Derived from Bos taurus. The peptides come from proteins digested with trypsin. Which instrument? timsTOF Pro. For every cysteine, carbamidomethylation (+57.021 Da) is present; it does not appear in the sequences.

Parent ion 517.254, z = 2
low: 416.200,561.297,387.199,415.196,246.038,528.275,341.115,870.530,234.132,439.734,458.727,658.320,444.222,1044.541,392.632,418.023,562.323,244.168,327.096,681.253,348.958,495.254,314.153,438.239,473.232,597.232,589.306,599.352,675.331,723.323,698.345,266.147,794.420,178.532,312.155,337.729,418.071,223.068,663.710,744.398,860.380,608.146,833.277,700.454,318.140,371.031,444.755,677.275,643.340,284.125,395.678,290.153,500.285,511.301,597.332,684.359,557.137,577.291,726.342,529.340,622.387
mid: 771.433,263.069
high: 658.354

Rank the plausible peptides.
DM(+15.99)LPGPYPK - very strong, 99%

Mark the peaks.
244.168: y2; 561.297: y5; 658.354: y6; 771.433: y7; 263.069: b2; 312.155: b3-CH4SO; 726.342: b7-CH4SO; 415.196: int M(+15.99)LPG

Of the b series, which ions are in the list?
b2.

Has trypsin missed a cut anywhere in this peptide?
No.

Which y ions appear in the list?
y2, y5, y6 and y7.

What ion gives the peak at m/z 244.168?
Peak at m/z 244.168, assigned y2: the last 2 residues (PK), charge 1+.